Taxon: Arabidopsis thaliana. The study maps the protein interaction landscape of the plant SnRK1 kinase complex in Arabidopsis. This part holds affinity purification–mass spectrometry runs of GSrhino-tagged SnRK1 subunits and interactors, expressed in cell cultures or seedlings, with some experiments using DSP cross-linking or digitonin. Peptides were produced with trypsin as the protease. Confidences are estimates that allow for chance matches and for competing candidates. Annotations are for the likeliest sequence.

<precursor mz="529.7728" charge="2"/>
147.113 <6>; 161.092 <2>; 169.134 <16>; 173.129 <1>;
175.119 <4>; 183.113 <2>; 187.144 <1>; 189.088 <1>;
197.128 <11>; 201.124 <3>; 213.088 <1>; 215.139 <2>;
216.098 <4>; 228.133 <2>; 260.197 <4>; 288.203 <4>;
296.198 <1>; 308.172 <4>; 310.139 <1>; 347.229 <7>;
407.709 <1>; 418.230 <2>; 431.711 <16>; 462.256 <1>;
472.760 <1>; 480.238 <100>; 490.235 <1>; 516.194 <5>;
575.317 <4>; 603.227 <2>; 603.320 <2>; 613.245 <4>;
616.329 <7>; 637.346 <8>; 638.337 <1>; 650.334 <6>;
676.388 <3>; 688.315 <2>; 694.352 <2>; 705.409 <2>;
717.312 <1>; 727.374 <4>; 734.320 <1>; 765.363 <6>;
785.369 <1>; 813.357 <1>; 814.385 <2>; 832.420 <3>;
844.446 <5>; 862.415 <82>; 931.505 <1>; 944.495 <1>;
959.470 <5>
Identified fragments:
  147.113 y1
  260.197 y2
  347.229 y3
  462.256 y4
  650.334 y6
  765.363 y7
  862.415 y8
  431.711 y8++
  959.470 y9
  480.238 y9++
  197.128 b2
  169.134 a2
  161.092 internal ST-CO
  173.129 internal SL-CO
  183.113 internal SL-H2O
  189.088 internal ST
  201.124 internal SL
  213.088 internal PD
  310.139 internal PPD
  516.194 internal PDSTD
  603.227 internal PDSTDS
  613.245 internal PPDSTD
Proposed peptide: VPPDSTDSLK - 0.99
Chemical formula: C45H75N11O18 | Precursor error: +1.8 ppm | Explained intensity: 78% | Cleavages seen: 8 of 9 | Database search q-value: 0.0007